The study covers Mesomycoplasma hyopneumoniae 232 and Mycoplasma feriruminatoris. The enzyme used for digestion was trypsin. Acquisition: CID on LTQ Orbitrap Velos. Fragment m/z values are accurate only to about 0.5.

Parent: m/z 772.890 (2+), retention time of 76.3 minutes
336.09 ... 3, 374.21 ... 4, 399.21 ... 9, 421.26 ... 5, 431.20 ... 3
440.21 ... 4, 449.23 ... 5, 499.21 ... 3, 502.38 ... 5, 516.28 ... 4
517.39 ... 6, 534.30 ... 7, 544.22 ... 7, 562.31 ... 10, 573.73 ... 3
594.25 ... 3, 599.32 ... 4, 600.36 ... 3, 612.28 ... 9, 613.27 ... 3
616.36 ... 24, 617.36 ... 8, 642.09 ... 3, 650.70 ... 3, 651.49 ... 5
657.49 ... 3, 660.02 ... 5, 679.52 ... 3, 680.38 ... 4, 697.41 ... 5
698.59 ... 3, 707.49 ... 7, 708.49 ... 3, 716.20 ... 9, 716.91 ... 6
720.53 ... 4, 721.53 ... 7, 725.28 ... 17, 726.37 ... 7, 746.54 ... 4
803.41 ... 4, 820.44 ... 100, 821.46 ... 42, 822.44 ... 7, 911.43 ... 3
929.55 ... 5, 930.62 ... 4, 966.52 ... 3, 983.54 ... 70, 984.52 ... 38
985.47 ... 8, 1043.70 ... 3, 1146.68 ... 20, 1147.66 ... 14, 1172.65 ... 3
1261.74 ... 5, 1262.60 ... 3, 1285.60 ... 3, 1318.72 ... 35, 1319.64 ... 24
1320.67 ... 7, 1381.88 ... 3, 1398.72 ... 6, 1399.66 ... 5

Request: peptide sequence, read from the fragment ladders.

The precursor has m/z 772.890 and charge 2+, which gives a neutral mass of 1543.765 Da.

The y ladder begins at 19.018 (water plus a proton) and is read from the C-terminus:
y? 374.21: +355.19 = a gap (residues unknown)
y? 502.38: +128.17 = K/Q
y? 616.36: +113.98 = N
y? 820.44: +204.08 = perhaps F + G, or G + M(+15.99) (order unknown)
y? 983.54: +163.10 = Y
y? 1146.68: +163.14 = Y
y? 1261.74: +115.06 = D
y? 1318.72: +56.98 = G
Last y ion to whole peptide (MH+): 226.05 = perhaps E + P, or L/I + L/I (order unknown)

The b ions, taken from the N-terminus, build up from a proton (1.007):
b? 399.21: +398.20 = a gap (residues unknown)
b? 562.31: +163.10 = Y
b? 725.28: +162.97 = Y
b? 929.55: +204.27 = perhaps F + G, or G + M(+15.99) (order unknown)
b? 1285.60: +356.05 = a gap (residues unknown)
b? 1398.72: +113.12 = L/I
Subtract the last b ion from the whole peptide (MH+, less water): 128.04 = K/Q

Across the two ladders, b 1285.60 to the complement of y 374.21: 114.03 = N

Partial sequence: <226.05>GDYY<204.27>N(K/Q)NL(K/Q). L is written for L/I.

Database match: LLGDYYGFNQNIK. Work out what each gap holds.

- LL: calculated 226.168, observed 226.05
- GF: calculated 204.090, observed 204.27
Peptide mass: 1543.767 Da (calculated).

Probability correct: 99%
Fragment assignments:
- y3+, 374.21
- b4+, 399.21
- y4+, 502.38
- a5+, 534.30
- b5-H2O+, 544.22
- b5+, 562.31
- y5-NH3+, 599.32
- y5+, 616.36
- y5+ 13C, 617.36
- y11++, 660.02
- a6+, 697.41
- y12++, 716.20
- b6+, 725.28
- b6+ 13C, 726.37
- y7-NH3+, 803.41
- y7+, 820.44
- y7+ 13C, 821.46
- b8-H2O+, 911.43
- b8+, 929.55
- b8+ 13C, 930.62
- y8-NH3+, 966.52
- y8+, 983.54
- y8+ 13C, 984.52
- y9+, 1146.68
- y9+ 13C, 1147.66
- y10+, 1261.74
- y10+ 13C, 1262.60
- b11+, 1285.60
- y11+, 1318.72
- y11+ 13C, 1319.64
- b12+, 1398.72
- b12+ 13C, 1399.66